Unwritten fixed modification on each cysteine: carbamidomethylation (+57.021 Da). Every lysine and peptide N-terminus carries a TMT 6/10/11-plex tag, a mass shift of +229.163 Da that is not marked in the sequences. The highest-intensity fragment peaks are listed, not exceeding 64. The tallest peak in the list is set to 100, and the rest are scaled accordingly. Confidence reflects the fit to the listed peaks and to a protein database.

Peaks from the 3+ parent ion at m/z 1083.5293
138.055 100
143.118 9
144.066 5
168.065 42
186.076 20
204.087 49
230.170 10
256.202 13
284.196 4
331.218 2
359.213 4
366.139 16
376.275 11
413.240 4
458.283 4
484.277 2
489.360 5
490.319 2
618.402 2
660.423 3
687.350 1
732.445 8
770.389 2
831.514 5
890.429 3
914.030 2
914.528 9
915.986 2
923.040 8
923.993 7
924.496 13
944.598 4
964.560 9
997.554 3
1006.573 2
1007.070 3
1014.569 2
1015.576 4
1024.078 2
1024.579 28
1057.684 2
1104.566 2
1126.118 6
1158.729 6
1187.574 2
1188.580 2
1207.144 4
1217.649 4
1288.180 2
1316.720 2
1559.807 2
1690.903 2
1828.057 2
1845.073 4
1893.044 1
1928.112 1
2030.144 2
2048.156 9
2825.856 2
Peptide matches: {"EVNDTLLVNELK, glycosylated (about 1403 Da of glycan, composition uncertain)": "90%"}
Precursor neutral mass: 3247.566 Da
Fragment assignments: {"138.055": "ox HexNAc fragment", "144.066": "ox HexNAc fragment", "168.065": "ox HexNAc-2H2O", "186.076": "ox HexNAc-H2O", "204.087": "ox HexNAc", "230.170": "whole tag", "331.218": "a1", "359.213": "b1", "366.139": "ox HexHexNAc", "376.275": "y1", "458.283": "b2", "489.360": "y2", "618.402": "y3", "687.350": "b4", "732.445": "y4", "770.389": "b5-H2O", "831.514": "y5", "923.040": "Y0(2+)", "944.598": "y6", "1014.569": "b7", "1024.579": "Y1(2+)", "1057.684": "y7", "1126.118": "Y2(2+)", "1158.729": "y8", "1207.144": "Y3(2+)", "1288.180": "Y4(2+)", "1845.073": "Y0", "2048.156": "Y1"}

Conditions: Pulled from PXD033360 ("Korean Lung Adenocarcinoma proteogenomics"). Source species: Homo sapiens. Sample details: material: lung tissue; clinical group: never-smoker lung adenocarcinoma without EGFR or ALK alteration; extract: tryptic peptides, high-pH reversed-phase fraction, global proteome; fraction: 3. Protease: trypsin. Acquired on Q Exactive with HCD.